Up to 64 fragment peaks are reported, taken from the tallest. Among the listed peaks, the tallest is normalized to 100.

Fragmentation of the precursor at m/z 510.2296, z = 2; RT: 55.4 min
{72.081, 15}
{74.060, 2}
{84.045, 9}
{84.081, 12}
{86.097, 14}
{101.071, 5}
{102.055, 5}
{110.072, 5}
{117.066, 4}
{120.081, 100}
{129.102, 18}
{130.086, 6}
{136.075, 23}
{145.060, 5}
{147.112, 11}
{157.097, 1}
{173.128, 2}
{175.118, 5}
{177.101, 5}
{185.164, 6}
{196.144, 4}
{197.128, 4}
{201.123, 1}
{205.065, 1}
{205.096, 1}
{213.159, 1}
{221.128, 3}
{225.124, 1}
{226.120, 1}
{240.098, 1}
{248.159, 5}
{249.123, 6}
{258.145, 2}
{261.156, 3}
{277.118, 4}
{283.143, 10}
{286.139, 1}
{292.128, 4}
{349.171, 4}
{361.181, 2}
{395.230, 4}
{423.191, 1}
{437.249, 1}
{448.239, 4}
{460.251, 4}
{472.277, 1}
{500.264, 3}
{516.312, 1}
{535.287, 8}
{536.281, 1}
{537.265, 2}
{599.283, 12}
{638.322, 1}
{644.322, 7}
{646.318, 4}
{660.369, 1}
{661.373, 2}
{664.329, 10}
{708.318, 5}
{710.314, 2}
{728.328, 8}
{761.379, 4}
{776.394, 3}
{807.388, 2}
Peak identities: y(1) at 147.112 | y(2) at 248.159 | y(3) at 395.230 | y(5) at 599.283 | y(6) at 728.328 | b(2) at 145.060 | b(3) at 292.128 | y(1)-H2O at 129.102 | y(1)-NH3 at 130.086 | y(5)-CH4SO at 535.287 | y(6)-CH4SO at 664.329 | y(6)-H2O at 710.314 | a(2) at 117.066 | imm(T) at 74.060 | imm(E-H2O) at 84.045 | imm(K-NH3) at 84.081 | imm(E) at 102.055 | imm(F) at 120.081
Putative IDs:
* SGFEGM[+15.9949]FTK: 0.99
Formula: C45H66N10O15S; Calculated monoisotopic mass: 1018.4430 Da; Precursor mass error: +1.6 ppm; Cleavages seen: 6 of 8; Protein: E3 SUMO-protein ligase RanBP2 (RANBP2, P49792); Species: Homo sapiens

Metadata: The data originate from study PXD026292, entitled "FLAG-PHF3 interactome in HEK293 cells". Biological source: Homo sapiens. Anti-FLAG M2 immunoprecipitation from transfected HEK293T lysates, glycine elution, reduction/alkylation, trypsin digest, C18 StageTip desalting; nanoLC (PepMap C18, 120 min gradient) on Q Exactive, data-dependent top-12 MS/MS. Recorded for this sample: strain: HEK293T; material: cells (anti-FLAG immunoprecipitate); treatment: empty vector control; time: 48 h after transfection; extract: glycine eluate, trypsin digest. The proteins underwent trypsin digestion. The fragmentation method was HCD, and the measurements were made on Q Exactive.